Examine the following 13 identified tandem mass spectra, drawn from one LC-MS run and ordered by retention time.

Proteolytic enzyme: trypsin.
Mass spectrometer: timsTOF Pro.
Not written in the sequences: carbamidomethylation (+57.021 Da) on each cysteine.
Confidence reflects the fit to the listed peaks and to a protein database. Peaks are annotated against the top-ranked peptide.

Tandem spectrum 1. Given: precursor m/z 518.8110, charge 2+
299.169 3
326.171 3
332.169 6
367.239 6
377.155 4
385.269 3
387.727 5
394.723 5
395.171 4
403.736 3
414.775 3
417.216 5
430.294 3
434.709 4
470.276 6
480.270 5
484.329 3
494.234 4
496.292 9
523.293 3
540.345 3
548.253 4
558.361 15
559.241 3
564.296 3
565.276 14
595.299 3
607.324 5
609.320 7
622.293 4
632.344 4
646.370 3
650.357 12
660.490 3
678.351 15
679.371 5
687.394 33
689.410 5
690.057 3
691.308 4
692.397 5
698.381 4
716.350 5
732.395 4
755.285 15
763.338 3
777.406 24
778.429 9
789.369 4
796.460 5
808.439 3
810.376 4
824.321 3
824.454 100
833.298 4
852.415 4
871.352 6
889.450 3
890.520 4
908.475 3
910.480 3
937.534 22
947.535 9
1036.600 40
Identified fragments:
430.294,y4
558.361,y5 +Q
687.394,y6 +E
824.454,y7 +H
937.534,y8 +I
607.324,b5
777.406,b7 +LG
890.520,b8 +I
403.736,y7-H2O^2
1036.600,precursor
299.169,internal-QLG
Sequences that fit:
- VIHEQLGIK 0.99
PTMs: none
Elemental formula: C47H81N13O13
Calculated mass: 1035.6077 Da
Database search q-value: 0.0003
Residues the ladder does not order: L6-G7

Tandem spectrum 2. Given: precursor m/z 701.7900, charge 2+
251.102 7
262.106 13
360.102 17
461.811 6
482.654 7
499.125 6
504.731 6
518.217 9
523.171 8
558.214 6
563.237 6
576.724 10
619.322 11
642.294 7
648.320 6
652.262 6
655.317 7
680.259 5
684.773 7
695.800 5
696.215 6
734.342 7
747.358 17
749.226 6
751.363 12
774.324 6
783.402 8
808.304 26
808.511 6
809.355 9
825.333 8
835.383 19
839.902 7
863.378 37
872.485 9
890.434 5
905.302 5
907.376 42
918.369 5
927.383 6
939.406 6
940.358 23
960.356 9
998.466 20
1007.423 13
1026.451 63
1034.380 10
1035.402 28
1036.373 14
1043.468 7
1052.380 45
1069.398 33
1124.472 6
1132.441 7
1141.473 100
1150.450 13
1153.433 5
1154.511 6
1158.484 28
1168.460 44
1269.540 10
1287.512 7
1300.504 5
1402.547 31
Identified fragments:
262.106,y2 +QD
940.358,y7
1069.398,y8 +E
1168.460,y9 +V
619.322,b5
734.342,b6 +D
863.378,b7 +E
1026.451,b8 +Y
1141.473,b9 +D
1269.540,b10 +Q
360.102,y3-NH3
523.171,y4-NH3
1052.380,y8-NH3
1150.450,y9-H2O
504.731,b8-H2O^2
1124.472,b9-NH3
Sequences that fit:
- SFVERDEYDQD 0.99
PTMs: none
Elemental formula: C59H83N15O25
Calculated mass: 1401.5685 Da
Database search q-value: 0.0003
Residues the ladder does not order: S1-F2

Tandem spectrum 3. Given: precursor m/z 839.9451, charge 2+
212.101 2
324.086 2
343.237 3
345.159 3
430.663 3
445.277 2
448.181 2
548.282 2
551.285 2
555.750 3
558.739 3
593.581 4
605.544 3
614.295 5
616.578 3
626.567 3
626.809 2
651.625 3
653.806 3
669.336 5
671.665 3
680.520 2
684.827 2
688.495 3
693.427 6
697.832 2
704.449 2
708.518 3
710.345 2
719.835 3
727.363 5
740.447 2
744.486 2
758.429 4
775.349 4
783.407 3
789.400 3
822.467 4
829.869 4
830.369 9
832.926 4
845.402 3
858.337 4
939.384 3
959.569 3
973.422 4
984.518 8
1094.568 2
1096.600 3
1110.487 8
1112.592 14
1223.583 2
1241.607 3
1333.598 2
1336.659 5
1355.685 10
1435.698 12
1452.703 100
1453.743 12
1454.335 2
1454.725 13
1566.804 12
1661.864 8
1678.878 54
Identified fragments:
343.237,y3 +PVK
984.518,y8
1112.592,y9 +Q
1241.607,y10 +E
1355.685,y11 +N
1452.703,y12 +P
783.407,y13^2 +L
1336.659,b11
548.282,y9-NH3^2
669.336,y11-H2O^2
1435.698,y12-NH3
1678.878,precursor
Sequences that fit:
- LLPNEQYQNVHPVK 0.99
PTMs: none
Elemental formula: C76H119N21O22
Calculated mass: 1677.8839 Da
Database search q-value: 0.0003
Residues the ladder does not order: Y7-H11, P12-K14

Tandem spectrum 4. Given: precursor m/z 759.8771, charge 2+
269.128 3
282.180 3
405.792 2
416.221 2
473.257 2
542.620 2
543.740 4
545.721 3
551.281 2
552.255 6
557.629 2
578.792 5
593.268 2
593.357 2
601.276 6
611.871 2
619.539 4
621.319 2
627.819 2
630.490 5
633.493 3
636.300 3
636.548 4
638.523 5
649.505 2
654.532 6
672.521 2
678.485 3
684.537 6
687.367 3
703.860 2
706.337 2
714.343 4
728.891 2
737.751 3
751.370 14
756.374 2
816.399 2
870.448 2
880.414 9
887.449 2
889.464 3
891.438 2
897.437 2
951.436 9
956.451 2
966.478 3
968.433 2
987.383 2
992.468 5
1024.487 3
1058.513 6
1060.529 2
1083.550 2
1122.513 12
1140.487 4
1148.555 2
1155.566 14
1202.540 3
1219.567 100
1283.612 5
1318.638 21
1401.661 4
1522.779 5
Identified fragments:
751.370,y6
880.414,y7 +E
1122.513,y10 +GNA
1219.567,y11 +P
1318.638,y12 +V
1083.550,b11
887.449,y8-CH4SO
1058.513,y10-CH4SO
1155.566,y11-CH4SO
1202.540,y11-NH3
601.276,y11-H2O^2
1401.661,y13-H2O
282.180,b3-H2O
551.281,b6-NH3
Sequences that fit:
- VTVPGNAETTLNM(+15.99)R 0.90
PTMs: oxidation on M13
Elemental formula: C62H107N19O23S
Calculated mass: 1517.7508 Da
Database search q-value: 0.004
Residues the ladder does not order: V1-T2, G5-A7, T9-L11, N12-R14

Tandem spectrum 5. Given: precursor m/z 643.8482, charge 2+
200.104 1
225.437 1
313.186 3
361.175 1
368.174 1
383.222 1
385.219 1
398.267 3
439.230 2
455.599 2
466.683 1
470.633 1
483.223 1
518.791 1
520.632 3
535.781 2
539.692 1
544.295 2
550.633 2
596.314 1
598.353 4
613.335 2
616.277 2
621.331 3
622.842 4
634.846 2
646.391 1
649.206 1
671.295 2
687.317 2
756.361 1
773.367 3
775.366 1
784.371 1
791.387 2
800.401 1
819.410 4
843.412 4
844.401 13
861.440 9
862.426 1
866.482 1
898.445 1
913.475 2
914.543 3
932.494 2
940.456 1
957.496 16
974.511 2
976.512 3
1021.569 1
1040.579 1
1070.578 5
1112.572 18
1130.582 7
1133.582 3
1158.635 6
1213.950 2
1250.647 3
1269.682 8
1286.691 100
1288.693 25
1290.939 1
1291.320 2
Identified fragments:
361.175,y3 +ADR
861.440,y7
974.511,y8 +I
544.295,y9^2 +L
1158.635,y10 +A
200.104,b3 +GAA
313.186,b4 +L
1112.572,b11
613.335,y5-NH3
773.367,y6-NH3
843.412,y7-H2O
844.401,y7-NH3
957.496,y8-NH3
1070.578,y9-NH3
535.781,y9-NH3^2
634.846,precursor-H2O^2
1286.691,precursor
Sequences that fit:
- GAALIACLRADR 0.90
PTMs: only the fixed ones
Elemental formula: C53H95N19O16S
Calculated mass: 1285.6925 Da
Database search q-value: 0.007
Residues the ladder does not order: G1-A2, A6-R9, A10-D11

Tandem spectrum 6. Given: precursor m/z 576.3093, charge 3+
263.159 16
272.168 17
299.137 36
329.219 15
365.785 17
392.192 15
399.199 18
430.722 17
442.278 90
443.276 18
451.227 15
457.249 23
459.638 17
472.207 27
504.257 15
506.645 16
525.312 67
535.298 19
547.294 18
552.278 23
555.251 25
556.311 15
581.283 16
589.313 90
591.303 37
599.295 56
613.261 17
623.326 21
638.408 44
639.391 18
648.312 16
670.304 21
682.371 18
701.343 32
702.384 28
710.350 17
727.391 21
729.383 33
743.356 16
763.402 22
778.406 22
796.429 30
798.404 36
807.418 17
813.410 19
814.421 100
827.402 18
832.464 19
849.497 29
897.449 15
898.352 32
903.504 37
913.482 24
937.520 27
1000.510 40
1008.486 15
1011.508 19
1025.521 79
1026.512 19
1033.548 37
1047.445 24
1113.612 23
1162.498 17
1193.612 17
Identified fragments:
272.168,y2 +PR
442.278,y4 +AV
589.313,y5 +M(+15.99)
702.384,y6 +I
913.482,y8 +PN
457.249,y8^2
1000.510,y9 +S
743.356,y13^2
807.418,y14^2 +K
727.391,b6
814.421,b7 +S
1025.521,b9 +PN
525.312,y5-CH4SO
798.404,y14-H2O^2
796.429,b7-H2O
399.199,b7-NH3^2
1008.486,b9-NH3
504.257,b9-H2O^2
Sequences that fit:
- LKEELNSPNIM(+15.99)AVPR 0.99
PTMs: oxidation on M11
Elemental formula: C74H127N21O24S
Calculated mass: 1725.9084 Da
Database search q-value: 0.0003
Residues the ladder does not order: E3-N6, P8-N9, A12-V13, P14-R15

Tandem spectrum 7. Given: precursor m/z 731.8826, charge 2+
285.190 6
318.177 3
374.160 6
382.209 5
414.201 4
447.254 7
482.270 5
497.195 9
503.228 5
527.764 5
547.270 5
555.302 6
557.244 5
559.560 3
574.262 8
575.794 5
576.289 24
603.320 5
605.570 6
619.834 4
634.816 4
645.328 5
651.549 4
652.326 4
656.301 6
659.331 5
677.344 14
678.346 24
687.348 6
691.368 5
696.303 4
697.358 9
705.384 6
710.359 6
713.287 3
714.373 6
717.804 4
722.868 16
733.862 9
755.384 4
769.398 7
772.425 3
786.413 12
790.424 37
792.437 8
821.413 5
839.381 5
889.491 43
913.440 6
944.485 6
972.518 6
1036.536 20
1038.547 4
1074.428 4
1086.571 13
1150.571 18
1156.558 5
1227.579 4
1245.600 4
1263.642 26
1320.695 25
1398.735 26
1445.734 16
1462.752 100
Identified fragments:
447.254,y5
576.289,y6 +E
677.344,y7 +T
790.424,y8 +I
889.491,y9 +V
1036.536,y10 +M(+15.99)
1150.571,y11 +N
575.794,y11^2
1263.642,y12 +L
1320.695,y13 +G
574.262,b6
786.413,b8 +VI
1245.600,b13
659.331,y7-H2O
772.425,y8-H2O
1086.571,y11-CH4SO
652.326,y13-NH3^2
687.348,y14-H2O^2
557.244,b6-NH3
656.301,b7-NH3
769.398,b8-NH3
1156.558,b12-H2O
1227.579,b13-H2O
722.868,precursor-H2O^2
1462.752,precursor
Sequences that fit:
- AAGLNM(+15.99)VITETGAAK 0.99
PTMs: oxidation on M6
Elemental formula: C61H107N17O22S
Calculated mass: 1461.7497 Da
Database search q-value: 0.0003
Residues the ladder does not order: T11-A13, A14-K15

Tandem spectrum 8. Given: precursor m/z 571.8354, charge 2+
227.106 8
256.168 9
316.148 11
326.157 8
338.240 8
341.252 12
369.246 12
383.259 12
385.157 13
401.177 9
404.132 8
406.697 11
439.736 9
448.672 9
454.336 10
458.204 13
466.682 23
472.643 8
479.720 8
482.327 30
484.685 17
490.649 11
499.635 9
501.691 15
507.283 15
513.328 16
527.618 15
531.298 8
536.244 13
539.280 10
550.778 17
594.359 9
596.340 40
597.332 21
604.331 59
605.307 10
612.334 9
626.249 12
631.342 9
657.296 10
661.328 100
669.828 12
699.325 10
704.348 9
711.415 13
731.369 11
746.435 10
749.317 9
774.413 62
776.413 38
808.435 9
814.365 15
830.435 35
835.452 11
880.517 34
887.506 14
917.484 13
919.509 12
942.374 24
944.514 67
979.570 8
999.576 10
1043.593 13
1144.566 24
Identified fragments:
661.328,y7
774.413,y8 +L
887.506,y9 +L
944.514,y10 +G
1043.593,y11 +V
256.168,b3 +VVG
369.246,b4 +L
482.327,b5 +L
597.332,y7-CH4SO
880.517,y10-CH4SO
341.252,a4
454.336,a5
458.204,internal-PGVM(+15.99)G
Sequences that fit:
- VVGLLGPGVM(+15.99)GK 0.90
PTMs: oxidation on M10
Elemental formula: C51H91N13O14S
Calculated mass: 1141.6529 Da
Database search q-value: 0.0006
Residues the ladder does not order: G6-K12

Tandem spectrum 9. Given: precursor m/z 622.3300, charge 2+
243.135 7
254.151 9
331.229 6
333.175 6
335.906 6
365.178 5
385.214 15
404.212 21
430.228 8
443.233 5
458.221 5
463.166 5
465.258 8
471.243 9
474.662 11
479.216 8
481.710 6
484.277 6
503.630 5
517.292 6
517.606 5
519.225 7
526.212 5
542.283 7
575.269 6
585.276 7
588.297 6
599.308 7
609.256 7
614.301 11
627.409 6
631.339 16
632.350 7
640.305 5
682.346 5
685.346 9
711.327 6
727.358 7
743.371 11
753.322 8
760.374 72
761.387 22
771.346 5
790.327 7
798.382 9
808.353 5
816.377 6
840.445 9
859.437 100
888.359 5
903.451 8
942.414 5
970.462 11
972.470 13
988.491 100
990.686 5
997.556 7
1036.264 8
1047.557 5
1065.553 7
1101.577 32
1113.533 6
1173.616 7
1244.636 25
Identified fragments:
333.175,y3 +DAK
404.212,y4 +A
517.292,y5 +L
631.339,y6 +N
760.374,y7 +E
859.437,y8 +V
430.228,y8^2
988.491,y9 +E
1101.577,y10 +I
484.277,b5
727.358,b7 +EN
840.445,b8 +L
542.283,y10-H2O^2
243.135,internal-IE
471.243,internal-IEVE
Sequences that fit:
- AAIEVENLADAK 0.99
PTMs: none
Elemental formula: C53H90N14O20
Calculated mass: 1242.6456 Da
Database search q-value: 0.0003
Residues the ladder does not order: D10-K12

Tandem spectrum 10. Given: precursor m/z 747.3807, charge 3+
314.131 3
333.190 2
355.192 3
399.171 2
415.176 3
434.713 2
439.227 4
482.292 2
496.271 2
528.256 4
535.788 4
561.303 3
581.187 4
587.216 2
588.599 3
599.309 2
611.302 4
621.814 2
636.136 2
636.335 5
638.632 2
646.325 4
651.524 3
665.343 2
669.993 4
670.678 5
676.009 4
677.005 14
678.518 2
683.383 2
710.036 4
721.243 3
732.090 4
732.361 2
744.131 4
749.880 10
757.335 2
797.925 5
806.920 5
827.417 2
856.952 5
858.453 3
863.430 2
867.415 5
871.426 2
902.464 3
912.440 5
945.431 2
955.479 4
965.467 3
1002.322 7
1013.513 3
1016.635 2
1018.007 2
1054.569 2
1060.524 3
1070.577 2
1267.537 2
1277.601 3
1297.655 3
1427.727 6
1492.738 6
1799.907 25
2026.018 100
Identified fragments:
636.335,y6
1070.577,y10
535.788,y10^2
1427.727,y14
749.880,y15^2 +A
856.952,y17^2 +TI
1799.907,y18 +S
2026.018,y20 +PE
1013.513,y20^2
676.009,y20^3
528.256,b5
561.303,y5-H2O
797.925,y16-NH3^2
611.302,b6-H2O
Sequences that fit:
- LTPESTIAQGTAPHTVGFVEGK 0.90
PTMs: none
Elemental formula: C99H158N26O33
Calculated mass: 2239.1485 Da
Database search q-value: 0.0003
Residues the ladder does not order: L1-T2, P3-E4, T6-I7, Q9-A12, P13-V16, G17-K22

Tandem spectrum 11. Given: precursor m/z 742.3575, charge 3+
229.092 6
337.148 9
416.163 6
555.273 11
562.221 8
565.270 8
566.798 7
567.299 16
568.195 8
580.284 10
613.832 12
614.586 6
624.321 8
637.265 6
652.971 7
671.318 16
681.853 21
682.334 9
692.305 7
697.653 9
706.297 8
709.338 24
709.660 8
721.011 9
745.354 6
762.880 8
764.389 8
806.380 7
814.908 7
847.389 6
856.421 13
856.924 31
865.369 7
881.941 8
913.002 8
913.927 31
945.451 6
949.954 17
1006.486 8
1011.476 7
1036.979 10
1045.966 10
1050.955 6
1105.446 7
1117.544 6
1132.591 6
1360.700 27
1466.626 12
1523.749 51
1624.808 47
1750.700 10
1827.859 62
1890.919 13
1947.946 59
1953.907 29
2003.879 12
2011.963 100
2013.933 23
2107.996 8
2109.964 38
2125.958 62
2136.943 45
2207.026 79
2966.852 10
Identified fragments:
1132.591,y11
566.798,y11^2
624.321,y12^2 +D
1360.700,y13 +I
1523.749,y14 +Y
1624.808,y15 +T
856.421,y16^2 +S
913.927,y17^2 +D
2011.963,y20 +GGA
1006.486,y20^2
671.318,y20^3
2125.958,y21 +N
709.338,y21^3
865.369,b9
945.451,y9-NH3
881.941,y17-CH4SO^2
1890.919,y19-CH4SO
1947.946,y20-CH4SO
2107.996,y21-H2O
229.092,internal-NGG
Sequences that fit:
- VNGGADSTYIDGIDVVM(+15.99)GGGRR 0.90
PTMs: oxidation on M17
Elemental formula: C91H149N29O34S
Calculated mass: 2224.0542 Da
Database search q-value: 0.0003
Residues the ladder does not order: G3-A5, G12-R22

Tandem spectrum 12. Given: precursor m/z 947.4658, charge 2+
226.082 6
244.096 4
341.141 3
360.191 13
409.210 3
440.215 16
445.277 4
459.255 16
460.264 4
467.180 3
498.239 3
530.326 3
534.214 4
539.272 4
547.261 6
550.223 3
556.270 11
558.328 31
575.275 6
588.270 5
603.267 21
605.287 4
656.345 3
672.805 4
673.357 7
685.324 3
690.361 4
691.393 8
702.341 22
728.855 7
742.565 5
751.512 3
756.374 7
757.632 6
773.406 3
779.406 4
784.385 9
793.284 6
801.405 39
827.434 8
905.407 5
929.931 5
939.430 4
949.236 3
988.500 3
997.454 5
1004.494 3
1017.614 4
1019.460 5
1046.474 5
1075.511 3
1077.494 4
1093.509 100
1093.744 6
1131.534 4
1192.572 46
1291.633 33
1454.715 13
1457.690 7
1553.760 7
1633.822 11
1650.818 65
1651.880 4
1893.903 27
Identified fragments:
409.210,y3 +FDK
939.430,y8
1093.509,y10 +PG
547.261,y10^2
1192.572,y11 +V
1291.633,y12 +V
1454.715,y13 +Y
1553.760,y14 +V
1650.818,y15 +P
244.096,b2 +DQ
341.141,b3 +P
440.215,b4 +V
603.267,b5 +Y
702.341,b6 +V
801.405,b7 +V
1075.511,y10-H2O
588.270,y11-NH3^2
1633.822,y15-NH3
226.082,b2-H2O
685.324,b6-NH3
784.385,b7-NH3
575.275,a5
773.406,a7
1893.903,precursor
360.191,internal-PVY
459.255,internal-PVYV
Sequences that fit:
- DQPVYVVPGNTDTVFDK 0.99
PTMs: none
Elemental formula: C85H128N20O29
Calculated mass: 1892.9156 Da
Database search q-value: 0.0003
Residues the ladder does not order: D1-Q2, P8-G9, N10-V14, F15-K17

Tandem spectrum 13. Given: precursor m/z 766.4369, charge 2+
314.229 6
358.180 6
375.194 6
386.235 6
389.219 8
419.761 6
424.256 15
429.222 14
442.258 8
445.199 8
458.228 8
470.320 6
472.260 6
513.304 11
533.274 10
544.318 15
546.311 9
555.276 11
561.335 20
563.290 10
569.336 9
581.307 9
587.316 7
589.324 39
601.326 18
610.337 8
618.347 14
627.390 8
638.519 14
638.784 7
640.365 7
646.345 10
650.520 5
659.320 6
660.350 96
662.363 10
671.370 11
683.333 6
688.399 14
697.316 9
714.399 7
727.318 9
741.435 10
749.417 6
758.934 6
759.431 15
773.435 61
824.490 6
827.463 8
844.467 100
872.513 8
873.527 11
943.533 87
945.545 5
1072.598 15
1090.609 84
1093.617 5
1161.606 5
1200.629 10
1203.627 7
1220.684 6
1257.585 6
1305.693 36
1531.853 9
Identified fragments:
563.290,y5
660.350,y6 +P
773.435,y7 +L
844.467,y8 +A
943.533,y9 +V
1090.609,y10 +F
1305.693,y12 +SQ
442.258,b4
589.324,b5 +F
688.399,b6 +V
759.431,b7 +A
872.513,b8 +L
1072.598,y10-H2O
1200.629,y11-H2O
601.326,y11-NH3^2
424.256,b4-H2O
671.370,b6-NH3
561.335,a5
1531.853,precursor
Sequences that fit:
- LISQFVALPSTEVK 0.90
PTMs: none
Elemental formula: C71H118N16O21
Calculated mass: 1530.8657 Da
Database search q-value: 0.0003
Residues the ladder does not order: S3-Q4, S10-K14